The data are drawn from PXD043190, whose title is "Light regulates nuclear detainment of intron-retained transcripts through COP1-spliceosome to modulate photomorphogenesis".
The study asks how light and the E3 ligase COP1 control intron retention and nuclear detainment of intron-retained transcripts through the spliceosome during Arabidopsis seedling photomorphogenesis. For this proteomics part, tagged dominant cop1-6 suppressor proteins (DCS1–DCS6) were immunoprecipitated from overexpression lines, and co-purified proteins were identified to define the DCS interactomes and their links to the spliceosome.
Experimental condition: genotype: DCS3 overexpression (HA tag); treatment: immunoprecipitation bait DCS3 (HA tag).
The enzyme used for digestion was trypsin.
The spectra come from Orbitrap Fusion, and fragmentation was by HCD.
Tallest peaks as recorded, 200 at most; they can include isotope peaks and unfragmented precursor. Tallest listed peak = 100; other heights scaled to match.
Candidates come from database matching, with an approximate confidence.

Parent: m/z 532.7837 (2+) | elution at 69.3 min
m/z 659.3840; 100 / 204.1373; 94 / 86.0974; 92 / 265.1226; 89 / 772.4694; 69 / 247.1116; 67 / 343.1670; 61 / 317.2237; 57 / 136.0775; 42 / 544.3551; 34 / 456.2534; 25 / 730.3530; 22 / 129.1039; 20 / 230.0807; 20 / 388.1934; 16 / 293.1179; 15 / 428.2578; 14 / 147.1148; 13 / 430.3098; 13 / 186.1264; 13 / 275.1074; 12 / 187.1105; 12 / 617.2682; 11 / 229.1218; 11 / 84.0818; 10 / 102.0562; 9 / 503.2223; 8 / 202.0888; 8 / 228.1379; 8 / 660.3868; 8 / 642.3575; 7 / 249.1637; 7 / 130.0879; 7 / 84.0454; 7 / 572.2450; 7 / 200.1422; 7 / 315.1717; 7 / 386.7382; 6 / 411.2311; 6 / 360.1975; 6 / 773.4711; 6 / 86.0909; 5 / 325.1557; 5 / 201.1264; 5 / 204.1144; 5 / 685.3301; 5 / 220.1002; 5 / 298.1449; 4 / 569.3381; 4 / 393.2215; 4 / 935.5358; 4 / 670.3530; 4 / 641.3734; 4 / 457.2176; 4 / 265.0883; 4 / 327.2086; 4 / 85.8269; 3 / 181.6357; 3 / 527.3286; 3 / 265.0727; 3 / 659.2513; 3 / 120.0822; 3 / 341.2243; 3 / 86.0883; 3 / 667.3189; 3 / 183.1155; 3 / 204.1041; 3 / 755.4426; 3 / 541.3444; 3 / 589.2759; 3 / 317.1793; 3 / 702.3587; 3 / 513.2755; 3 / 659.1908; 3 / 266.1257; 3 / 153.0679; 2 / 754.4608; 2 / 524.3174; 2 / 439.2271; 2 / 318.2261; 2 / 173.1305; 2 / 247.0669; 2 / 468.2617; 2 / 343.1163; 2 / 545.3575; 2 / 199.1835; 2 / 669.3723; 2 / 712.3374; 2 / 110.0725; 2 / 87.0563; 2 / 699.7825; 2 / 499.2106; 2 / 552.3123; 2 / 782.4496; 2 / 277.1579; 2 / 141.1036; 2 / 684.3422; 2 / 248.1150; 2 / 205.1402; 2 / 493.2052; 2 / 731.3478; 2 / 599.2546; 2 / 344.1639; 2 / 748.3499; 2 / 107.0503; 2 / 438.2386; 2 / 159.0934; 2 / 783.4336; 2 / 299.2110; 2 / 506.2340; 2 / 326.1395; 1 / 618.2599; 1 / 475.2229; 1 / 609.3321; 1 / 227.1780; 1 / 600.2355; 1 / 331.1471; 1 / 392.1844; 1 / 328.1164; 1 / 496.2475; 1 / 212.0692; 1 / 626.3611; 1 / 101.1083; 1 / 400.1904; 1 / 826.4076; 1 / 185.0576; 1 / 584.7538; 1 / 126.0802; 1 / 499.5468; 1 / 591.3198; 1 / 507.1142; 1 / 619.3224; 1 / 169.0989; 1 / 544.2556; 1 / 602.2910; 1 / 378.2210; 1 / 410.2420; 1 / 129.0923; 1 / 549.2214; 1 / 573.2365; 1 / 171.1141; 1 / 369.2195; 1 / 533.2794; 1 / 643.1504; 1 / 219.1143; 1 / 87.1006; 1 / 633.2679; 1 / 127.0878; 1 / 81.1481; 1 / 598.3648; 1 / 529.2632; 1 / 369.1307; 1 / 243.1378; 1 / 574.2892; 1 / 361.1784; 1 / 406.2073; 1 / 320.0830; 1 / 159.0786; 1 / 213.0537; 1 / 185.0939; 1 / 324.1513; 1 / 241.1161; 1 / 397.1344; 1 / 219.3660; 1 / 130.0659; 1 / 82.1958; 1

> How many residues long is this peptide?
9 amino acid residues.

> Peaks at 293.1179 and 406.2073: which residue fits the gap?
Between the peaks lies a gap of 113.0894, matching leucine or isoleucine (L/I), for which the residue mass is 113.0841.

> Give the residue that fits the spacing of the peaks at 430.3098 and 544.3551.
Spacing 114.0453 -> asparagine (N), residue mass 114.0429.

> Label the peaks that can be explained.
659.3840: y6
204.1373: y2
86.0974: Imm-L/I
265.1226: a2
772.4694: y7
343.1670: int LDN
317.2237: y3
136.0775: Imm-Y
544.3551: y5
456.2534: int LDNI
730.3530: b6-H2O
129.1039: y1-H2O
230.0807: int DN
388.1934: b3-H2O
293.1179: b2
147.1148: y1
430.3098: y4
186.1264: y2-H2O
275.1074: b2-H2O
187.1105: y2-NH3
617.2682: b5-H2O
229.1218: int LD
84.0818: Imm-K-NH3
102.0562: a1
503.2223: b4-H2O
228.1379: int NI
660.3868: y6 13C
642.3575: y6-NH3
249.1637: int YL-CO
130.0879: y1-NH3
84.0454: Imm-E-H2O
200.1422: int NI-CO
386.7382: y7(2+)
773.4711: y7 13C
201.1264: int LD-CO
935.5358: y8
641.3734: y6-H2O
527.3286: y5-NH3
341.2243: int NII
755.4426: y7-NH3
266.1257: a2 13C
754.4608: y7-H2O
318.2261: y3 13C
545.3575: y5 13C
199.1835: int II-CO
87.0563: Imm-N
277.1579: int YL
205.1402: y2 13C
299.2110: y3-H2O
506.2340: int YLDN
227.1780: int II
101.1083: Imm-K
378.2210: y7-NH3(2+)
171.1141: int IG
87.1006: Imm-L/I 13C
406.2073: b3

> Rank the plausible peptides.
EYLDNIIGK
Estimated probability: 99%

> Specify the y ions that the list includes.
y1, y2, y3, y4, y5, y6, y7 and y8.

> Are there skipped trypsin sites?
No, none.